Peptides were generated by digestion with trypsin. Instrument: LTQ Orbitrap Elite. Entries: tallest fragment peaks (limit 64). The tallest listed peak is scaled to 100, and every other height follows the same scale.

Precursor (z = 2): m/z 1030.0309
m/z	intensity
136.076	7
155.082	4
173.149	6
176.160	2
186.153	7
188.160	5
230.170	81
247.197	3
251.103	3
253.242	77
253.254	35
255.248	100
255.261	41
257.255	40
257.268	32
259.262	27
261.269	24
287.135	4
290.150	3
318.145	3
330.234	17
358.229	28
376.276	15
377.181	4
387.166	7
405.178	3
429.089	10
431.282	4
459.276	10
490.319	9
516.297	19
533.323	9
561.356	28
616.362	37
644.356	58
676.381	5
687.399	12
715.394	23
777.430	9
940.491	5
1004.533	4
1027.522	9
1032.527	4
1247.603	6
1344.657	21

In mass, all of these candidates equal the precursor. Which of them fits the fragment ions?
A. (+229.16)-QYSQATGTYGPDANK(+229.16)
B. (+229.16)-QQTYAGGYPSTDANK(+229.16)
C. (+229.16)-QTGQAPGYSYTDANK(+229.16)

Choice C ((+229.16)-QTGQAPGYSYTDANK(+229.16)). Matched b and y ion counts: 5 for A, 6 for B and 15 for C.

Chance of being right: 0.99
Annotated peaks: [(136.08, "imm. Y"), (230.17, "tag ion"), (287.14, "internal TGQ"), (318.15, "internal PGY"), (330.23, "a1"), (358.23, "b1"), (376.28, "y1"), (405.18, "internal PGYS"), (431.28, "a2"), (459.28, "b2"), (490.32, "y2"), (516.30, "b3"), (561.36, "y3"), (616.36, "a4"), (644.36, "b4"), (676.38, "y4"), (687.40, "a5"), (715.39, "b5"), (777.43, "y5"), (940.49, "y6"), (1004.53, "a8"), (1027.52, "y7"), (1032.53, "b8"), (1247.60, "y9"), (1344.66, "y10")]